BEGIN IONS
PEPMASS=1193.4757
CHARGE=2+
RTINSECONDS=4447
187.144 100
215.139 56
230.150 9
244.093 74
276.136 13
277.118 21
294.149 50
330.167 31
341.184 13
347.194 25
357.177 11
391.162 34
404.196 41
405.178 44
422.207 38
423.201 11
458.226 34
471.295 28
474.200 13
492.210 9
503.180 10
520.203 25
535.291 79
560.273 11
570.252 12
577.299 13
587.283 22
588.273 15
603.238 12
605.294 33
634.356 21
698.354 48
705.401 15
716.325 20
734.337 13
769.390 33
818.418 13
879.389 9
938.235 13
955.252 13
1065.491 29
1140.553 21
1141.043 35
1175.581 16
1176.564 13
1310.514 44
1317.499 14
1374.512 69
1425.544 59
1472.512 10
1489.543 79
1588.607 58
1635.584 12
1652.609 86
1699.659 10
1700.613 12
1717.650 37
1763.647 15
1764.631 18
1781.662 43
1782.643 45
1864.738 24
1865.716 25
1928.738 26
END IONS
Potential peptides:
1. TIDQFEYDGC(pam)DNC(pam)DAYLQM (good)
Modified residues: propionamide on C10 and propionamide on C13 | Molecular formula: C100H144N24O38S3 | Monoisotopic mass: 2384.9235 Da | Precursor mass error: +5.6 ppm | Bonds covered: 8 of 18 | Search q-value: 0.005 | Measured neutral mass: 2384.937 Da | Stretches of unproven order: T1-I2, C10-M19
Labelled peaks: a2 at 187.144, b2 at 215.139, b3 at 330.167, internal IDQ at 357.177, internal DQF at 391.162, internal QFE at 405.178, b4 at 458.226, internal DQFE at 520.203, a5 at 577.299, b5-H2O at 587.283, b5-NH3 at 588.273, b5 at 605.294, b6-H2O at 716.325, b6 at 734.337, b7-H2O at 879.389, y10 at 1317.499, y11 at 1374.512, y12-NH3 at 1472.512, y12 at 1489.543, y13-NH3 at 1635.584, y13 at 1652.609, y14-H2O at 1763.647, y14-NH3 at 1764.631, y14 at 1781.662, y15 at 1928.738

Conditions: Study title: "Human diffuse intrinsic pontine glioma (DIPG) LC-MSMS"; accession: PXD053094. The sample comes from Homo sapiens. Conditions of this sample: material: anti-Flag immunoprecipitate from whole-cell lysate; extract: Flag affinity pull-down, SDS-PAGE gel bands. Proteolytic enzyme: trypsin. MS2 spectra: HCD, acquired on Q Exactive HF.